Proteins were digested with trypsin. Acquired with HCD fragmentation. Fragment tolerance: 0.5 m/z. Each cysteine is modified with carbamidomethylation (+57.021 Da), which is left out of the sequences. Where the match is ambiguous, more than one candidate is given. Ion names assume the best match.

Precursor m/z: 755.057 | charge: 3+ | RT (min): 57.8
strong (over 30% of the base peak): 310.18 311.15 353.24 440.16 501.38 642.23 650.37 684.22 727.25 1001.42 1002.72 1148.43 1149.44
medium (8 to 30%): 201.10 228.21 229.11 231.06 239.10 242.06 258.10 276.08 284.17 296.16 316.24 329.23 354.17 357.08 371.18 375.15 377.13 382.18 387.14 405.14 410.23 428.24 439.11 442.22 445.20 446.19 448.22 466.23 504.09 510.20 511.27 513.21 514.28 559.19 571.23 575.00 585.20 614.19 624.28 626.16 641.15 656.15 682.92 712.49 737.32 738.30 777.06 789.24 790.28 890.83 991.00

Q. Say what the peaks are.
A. y2 +TR = 276.08 | y3 +T = 377.13 | y4 +A = 448.22 | y5 +H = 585.20 | y7 +GF = 789.24 | y9 +PD = 1001.42 | y9^2+ = 501.38 | y10 +F = 1148.43 | y12^2+ +FQ = 712.49 | y13^2+ +E = 777.06 | y16^2+ +GAV = 890.83 | b3 +AVL = 284.17 | b4 +S = 371.18 | y2-H2O = 258.10 | b4-H2O = 353.24 | b5-H2O = 466.23 | y10^2+ or y15^3+ = 575.00 | b4-H2O isotope = 354.17 | y7 isotope = 790.28 | y10 isotope = 1149.44

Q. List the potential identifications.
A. AVLSLGAVEFQFPDGFHATTR (confidence 0.99)